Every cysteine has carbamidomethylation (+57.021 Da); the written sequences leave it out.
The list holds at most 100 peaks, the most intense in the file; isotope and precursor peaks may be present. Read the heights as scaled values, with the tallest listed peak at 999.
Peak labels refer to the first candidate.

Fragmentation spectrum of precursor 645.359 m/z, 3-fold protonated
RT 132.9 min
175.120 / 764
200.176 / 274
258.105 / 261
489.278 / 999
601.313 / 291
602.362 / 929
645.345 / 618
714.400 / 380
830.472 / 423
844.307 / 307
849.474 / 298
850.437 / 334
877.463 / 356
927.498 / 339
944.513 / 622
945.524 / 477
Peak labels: 175.120 = y_1; 489.278 = y_4; 602.362 = y_5; 830.472 = y_7; 944.513 = y_8; 601.313 = b_5; 714.400 = b_6; 877.463 = b_7; 927.498 = y_8-NH3; 849.474 = a_7; 945.524 = y_8 isotope
Sequences that fit:
#1 TKELELYLNDLLQVSR [99%]
Molecular formula: C86H144N22O28
Theoretical neutral mass: 1933.0520 Da
Matched intensity: 77%
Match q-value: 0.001
Organism: Cupriavidus metallidurans
Measured neutral mass: 1933.055 Da

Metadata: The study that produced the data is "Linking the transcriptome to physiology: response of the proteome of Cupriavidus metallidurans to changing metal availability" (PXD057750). This one is from Cupriavidus metallidurans CH34. Conditions of this sample: medium: Tris-buffered mineral salt medium with sodium gluconate. Proteins were subjected to digestion with trypsin. MS2 spectra: HCD, acquired on Orbitrap Exploris 480.